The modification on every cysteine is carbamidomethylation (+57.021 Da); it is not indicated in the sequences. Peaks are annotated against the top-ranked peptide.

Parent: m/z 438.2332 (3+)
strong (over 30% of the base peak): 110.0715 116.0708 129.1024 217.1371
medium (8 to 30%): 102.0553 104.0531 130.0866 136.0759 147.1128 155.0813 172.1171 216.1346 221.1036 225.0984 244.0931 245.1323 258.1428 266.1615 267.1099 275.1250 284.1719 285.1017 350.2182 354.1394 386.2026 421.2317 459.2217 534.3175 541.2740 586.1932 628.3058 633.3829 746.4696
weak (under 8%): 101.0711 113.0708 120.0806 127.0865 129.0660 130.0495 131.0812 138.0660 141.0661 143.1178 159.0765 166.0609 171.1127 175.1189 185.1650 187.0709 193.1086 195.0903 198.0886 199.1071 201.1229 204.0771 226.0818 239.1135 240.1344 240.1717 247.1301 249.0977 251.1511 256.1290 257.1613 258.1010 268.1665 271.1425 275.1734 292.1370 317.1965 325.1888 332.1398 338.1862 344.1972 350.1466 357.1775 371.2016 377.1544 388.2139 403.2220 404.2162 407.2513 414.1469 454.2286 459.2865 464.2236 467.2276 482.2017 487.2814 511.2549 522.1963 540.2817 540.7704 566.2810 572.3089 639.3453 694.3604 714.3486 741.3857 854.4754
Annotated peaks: 101.0711 imm Q, 102.0553 imm E, 110.0715 imm H, 129.1024 y1-18, 130.0866 y1-17, 147.1128 y1, 199.1071 b2-17, 216.1346 b2, 257.1613 y2-18, 258.1428 y2-17, 271.1425 y4(2+), 275.1734 y2, 338.1862 LSH internal, 344.1972 b3, 354.1394 SHE internal, 357.1775 QDL internal, 371.2016 y6(2+), 386.2026 y3-18, 404.2162 y3, 459.2217 b4, 467.2276 LSHE internal, 482.2017 SHEQ internal, 511.2549 b9-17(2+), 540.2817 y9-18(2+), 540.7704 y9-17(2+), 541.2740 y4, 572.3089 b5, 628.3058 y5, 741.3857 y6, 854.4754 y7
Proposed sequence: SKQDLLSHEQK, 0.99
Mods: none
Calculated monoisotopic mass: 1311.6783 Da
Precursor error: -0.4 ppm
Backbone bonds with an ion: 9 of 10
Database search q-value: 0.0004
Organism: Homo sapiens
Measured neutral mass: 1311.678 Da

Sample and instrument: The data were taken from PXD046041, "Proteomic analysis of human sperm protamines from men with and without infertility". Taxonomy: Homo sapiens. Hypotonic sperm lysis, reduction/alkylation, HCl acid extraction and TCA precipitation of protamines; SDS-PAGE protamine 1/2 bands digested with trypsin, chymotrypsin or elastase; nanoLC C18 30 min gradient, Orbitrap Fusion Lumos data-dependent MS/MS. Experimental condition: material: sperm; extract: acid-extracted protamines, gel bands of protamine 1 and 2. Proteins were digested with trypsin. MS/MS acquired on Orbitrap Fusion Lumos.